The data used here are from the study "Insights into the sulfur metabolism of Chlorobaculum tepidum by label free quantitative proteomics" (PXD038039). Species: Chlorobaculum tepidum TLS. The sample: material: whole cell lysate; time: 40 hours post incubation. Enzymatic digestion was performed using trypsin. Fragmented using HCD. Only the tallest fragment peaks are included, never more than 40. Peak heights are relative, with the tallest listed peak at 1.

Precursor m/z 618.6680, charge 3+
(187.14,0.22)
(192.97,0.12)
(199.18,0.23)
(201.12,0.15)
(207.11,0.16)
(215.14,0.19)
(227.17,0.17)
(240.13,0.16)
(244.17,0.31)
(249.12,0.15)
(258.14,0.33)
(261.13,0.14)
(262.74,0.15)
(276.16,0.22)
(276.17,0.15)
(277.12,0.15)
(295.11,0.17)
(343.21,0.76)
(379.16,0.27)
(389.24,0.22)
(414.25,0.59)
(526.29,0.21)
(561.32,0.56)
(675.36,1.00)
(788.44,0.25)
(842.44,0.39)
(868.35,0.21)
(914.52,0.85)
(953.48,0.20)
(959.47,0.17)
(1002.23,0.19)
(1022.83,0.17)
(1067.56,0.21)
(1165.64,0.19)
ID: GNLFEKYTLLNFAPAR
Probability correct: 90%
Close rivals: none found
Chemical formula: C87H132N22O23
Calculated mass: 1852.9836 Da
Error: -0.8 ppm
Matched intensity: 39%
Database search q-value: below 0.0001
Protein match: Glycosyltransferase (CT0344, Q8KFI2)
Taxon: Chlorobaculum tepidum
Precursor neutral mass: 1852.982 Da
Peaks accounted for:
240.13  internal-APA
343.21  y3+
414.25  y4+
561.32  y5+
675.36  y6+
788.44  y7+
953.48  b8+
1165.64  y10+